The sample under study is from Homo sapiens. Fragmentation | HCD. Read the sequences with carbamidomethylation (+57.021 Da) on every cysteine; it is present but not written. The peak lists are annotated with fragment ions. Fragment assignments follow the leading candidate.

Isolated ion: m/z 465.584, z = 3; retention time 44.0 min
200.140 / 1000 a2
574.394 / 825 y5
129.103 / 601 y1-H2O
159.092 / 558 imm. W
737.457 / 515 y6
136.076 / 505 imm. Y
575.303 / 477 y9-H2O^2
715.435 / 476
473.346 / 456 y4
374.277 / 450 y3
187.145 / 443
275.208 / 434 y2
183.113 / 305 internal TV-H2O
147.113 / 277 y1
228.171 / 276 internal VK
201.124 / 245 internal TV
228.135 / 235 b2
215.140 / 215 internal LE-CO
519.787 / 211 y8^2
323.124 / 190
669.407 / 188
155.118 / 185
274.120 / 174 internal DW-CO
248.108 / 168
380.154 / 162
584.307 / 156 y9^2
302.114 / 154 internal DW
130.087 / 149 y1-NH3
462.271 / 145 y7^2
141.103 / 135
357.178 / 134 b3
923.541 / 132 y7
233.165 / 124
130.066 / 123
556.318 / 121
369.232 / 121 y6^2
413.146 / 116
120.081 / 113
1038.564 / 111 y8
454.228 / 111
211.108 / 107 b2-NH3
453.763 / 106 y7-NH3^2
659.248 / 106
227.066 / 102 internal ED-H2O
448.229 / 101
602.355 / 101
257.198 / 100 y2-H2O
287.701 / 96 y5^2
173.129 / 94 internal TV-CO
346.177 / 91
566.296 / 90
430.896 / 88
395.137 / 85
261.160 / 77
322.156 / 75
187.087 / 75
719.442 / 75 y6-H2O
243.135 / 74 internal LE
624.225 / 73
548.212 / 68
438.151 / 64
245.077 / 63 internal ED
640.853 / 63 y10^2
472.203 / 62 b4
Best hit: NLEDWYTVVKK
Match confidence: near certain, 99%
Calculated monoisotopic mass: 1393.7242 Da | Explained intensity: 72% | Bond coverage: 10 of 10 | Protein: Ras-related protein Rab-28 (RAB28, P51157) | Taxon: Homo sapiens